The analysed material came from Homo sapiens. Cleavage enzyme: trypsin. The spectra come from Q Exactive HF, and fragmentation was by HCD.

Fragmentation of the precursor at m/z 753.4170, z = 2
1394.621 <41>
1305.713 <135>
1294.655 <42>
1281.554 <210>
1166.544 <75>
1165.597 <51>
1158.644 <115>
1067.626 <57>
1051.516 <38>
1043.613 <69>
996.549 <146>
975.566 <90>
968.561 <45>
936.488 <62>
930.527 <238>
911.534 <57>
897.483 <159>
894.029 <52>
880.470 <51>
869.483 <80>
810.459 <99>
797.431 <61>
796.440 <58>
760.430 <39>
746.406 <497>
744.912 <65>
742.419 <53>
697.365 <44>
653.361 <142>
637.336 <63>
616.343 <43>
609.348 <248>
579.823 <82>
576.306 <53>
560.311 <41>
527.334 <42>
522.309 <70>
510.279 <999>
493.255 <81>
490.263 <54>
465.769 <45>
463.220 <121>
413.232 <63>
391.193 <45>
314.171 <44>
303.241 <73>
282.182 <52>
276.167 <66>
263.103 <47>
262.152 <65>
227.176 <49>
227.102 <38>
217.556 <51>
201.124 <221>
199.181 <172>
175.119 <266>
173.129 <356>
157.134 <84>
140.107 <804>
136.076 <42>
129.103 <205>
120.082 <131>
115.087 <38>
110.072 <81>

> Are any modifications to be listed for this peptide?
Yes, the peptide bears propionylation on K6.

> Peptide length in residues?
12 residues long.

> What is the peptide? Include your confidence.
SIFDLK[Propionyl]HVPHTR (90%)

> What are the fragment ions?
175.12 [y1], 276.17 [y2], 413.23 [y3], 510.28 [y4], 609.35 [y5], 746.41 [y6], 930.53 [y7], 465.77 [y7^2], 1043.61 [y8], 522.31 [y8^2], 1158.64 [y9], 579.82 [y9^2], 1305.71 [y10], 653.36 [y10^2], 201.12 [b2], 463.22 [b4], 576.31 [b5], 760.43 [b6], 897.48 [b7], 996.55 [b8], 493.26 [y4-NH3], 742.42 [b6-H2O], 490.26 [b8-NH3^2], 173.13 [a2], 968.56 [a8], 744.91 [p-NH3^2], 263.10 [internal-FD], 560.31 [internal-FDLK[Propionyl]], 110.07 [immonium H], 120.08 [immonium F]